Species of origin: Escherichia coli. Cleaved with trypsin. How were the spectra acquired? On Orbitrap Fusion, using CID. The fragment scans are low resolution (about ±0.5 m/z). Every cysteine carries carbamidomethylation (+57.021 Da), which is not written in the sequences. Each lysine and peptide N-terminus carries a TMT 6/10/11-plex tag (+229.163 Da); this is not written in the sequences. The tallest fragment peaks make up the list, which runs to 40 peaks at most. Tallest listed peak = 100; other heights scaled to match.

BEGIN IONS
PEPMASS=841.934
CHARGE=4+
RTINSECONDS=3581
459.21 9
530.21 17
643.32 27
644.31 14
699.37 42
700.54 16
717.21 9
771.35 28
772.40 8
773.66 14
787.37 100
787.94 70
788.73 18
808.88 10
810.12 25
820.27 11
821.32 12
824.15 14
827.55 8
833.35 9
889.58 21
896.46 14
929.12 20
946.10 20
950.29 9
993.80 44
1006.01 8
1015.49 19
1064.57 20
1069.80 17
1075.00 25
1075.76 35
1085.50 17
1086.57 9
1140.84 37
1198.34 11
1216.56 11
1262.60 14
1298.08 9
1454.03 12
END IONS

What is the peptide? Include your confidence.
IAGVEPYQEKPGEEYMNEAQLAHFR - secure

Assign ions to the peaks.
m/z 459.21: y3
m/z 530.21: y4
m/z 643.32: y5
m/z 644.31: y5 13C
m/z 699.37: b5
m/z 700.54: b5 13C
m/z 717.21: y16+++
m/z 771.35: y6
m/z 772.40: y6 13C
m/z 787.37: b10++
m/z 889.58: y20+++
m/z 896.46: y15++
m/z 929.12: b13++
m/z 993.80: b14++
m/z 1075.00: y16++ or b15++
m/z 1085.50: y9
m/z 1086.57: y9 13C
m/z 1140.84: b16++
m/z 1216.56: y10 or b9
m/z 1262.60: b18++
m/z 1298.08: b19++
m/z 1454.03: b22++

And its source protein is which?
RNA polymerase-binding transcription factor DksA (dksA, P0ABS3), residues 17 to 41.

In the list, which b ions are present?
b5, b10, b13, b14, b16, b18, b19 and b22.

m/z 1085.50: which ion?
The ion at m/z 1085.50 is y9, corresponding to the last 9 residues (NEAQLAHFR), charge 1+.

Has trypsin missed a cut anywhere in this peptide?
Zero.